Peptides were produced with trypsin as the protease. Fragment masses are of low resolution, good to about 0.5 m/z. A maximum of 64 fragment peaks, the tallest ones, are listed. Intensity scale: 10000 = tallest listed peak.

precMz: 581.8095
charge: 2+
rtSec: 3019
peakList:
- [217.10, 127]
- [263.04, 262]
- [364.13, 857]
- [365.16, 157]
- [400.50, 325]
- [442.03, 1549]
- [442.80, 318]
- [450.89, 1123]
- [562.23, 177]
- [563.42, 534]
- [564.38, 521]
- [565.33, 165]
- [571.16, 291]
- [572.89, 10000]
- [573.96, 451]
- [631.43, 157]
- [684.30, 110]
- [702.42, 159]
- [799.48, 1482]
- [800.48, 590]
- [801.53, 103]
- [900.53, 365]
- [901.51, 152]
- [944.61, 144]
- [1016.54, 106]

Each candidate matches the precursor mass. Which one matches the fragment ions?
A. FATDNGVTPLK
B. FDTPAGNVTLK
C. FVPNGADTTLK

Option B. In terms of matched b and y ions, the counts are 3 for A, 10 for B and 1 for C.

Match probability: 0.99
Annotation:
- b2, 263.04
- b3, 364.13
- b3 isotope, 365.16
- y8^2, 400.50
- y9-H2O^2, 442.03
- y9^2, 450.89
- b6-H2O, 571.16
- precursor-H2O^2, 572.89
- y8, 799.48
- y8 isotope, 800.48
- y9, 900.53
- y9 isotope, 901.51
- b10, 1016.54